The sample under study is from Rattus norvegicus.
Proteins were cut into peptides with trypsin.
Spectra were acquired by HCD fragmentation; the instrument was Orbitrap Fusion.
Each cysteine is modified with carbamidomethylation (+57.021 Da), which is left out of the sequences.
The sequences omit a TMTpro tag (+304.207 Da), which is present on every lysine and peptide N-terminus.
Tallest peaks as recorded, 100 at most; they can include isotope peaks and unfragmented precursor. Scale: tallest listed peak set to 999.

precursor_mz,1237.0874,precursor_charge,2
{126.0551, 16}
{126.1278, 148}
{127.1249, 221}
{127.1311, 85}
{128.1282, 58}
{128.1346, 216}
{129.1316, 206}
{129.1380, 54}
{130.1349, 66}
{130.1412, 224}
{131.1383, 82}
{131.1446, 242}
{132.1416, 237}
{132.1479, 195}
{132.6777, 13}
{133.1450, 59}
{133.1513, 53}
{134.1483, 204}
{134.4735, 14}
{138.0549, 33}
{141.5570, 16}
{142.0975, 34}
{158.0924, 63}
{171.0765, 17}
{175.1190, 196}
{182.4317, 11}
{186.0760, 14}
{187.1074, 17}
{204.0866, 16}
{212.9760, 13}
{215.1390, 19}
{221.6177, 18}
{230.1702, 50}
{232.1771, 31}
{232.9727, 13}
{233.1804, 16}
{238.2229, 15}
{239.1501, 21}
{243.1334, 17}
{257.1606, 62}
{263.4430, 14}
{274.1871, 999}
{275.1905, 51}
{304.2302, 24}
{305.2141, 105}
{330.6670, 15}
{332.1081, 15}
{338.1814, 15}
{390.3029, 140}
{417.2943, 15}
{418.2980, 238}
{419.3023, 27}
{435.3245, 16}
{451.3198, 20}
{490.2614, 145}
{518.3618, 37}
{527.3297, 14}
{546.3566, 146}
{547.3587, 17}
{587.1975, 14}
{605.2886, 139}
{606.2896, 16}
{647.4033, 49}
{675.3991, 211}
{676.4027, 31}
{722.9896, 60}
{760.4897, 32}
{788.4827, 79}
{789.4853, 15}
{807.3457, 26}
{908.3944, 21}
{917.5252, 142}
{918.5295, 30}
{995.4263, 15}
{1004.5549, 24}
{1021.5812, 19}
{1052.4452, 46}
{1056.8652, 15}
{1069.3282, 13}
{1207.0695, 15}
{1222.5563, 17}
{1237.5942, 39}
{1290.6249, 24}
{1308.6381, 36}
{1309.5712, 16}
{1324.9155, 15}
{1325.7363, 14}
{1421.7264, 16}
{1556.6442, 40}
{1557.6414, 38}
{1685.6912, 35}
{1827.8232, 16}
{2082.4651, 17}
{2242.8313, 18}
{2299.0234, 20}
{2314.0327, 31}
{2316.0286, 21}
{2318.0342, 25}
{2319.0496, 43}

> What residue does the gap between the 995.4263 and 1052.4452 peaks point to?
For a gap of 57.0189, the match is glycine (G), with residue mass 57.0215.

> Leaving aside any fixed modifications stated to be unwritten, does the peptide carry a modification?
Nope.

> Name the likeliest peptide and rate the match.
LQELESCSGLGSTSDDTDVR (prob. 0.99)

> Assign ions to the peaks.
y1 +R = 175.1190, y2 +V = 274.1871, y4 +TD = 490.2614, y5 +D = 605.2886, y7 +SD = 807.3457, y8 +T = 908.3944, y9 +S = 995.4263, y10 +G = 1052.4452, y12 +GL = 1222.5563, y15 +SCS = 1556.6442, y16 +E = 1685.6912, b1 +L = 418.2980, b2 +Q = 546.3566, b3 +E = 675.3991, b4 +L = 788.4827, b5 +E = 917.5252, b6 +S = 1004.5549, b9 +CSG = 1308.6381, b10 +L = 1421.7264, y1-NH3 = 158.0924, y2-NH3 = 257.1606, b9-H2O = 1290.6249, a1 = 390.3029, a2 = 518.3618, a3 = 647.4033, a4 = 760.4897, int EL-CO = 215.1390, int EL = 243.1334, int DDT = 332.1081, whole tag = 305.2141, reporter = 126.1278, reporter = 127.1249, reporter = 127.1311, reporter = 128.1282, reporter = 128.1346, reporter = 129.1316, reporter = 129.1380, reporter = 130.1349, reporter = 130.1412, reporter = 131.1383, reporter = 131.1446, reporter = 132.1416, reporter = 132.1479, reporter = 133.1450, reporter = 133.1513, reporter = 134.1483, y2 13C = 275.1905, b1 13C = 419.3023, b2 13C = 547.3587, y5 13C = 606.2896, b3 13C = 676.4027, b4 13C = 789.4853, b5 13C = 918.5295, y15 13C = 1557.6414

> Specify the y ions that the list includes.
y1, y2, y4, y5, y7, y8, y9, y10, y12, y15 and y16.

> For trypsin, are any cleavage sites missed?
Zero missed sites.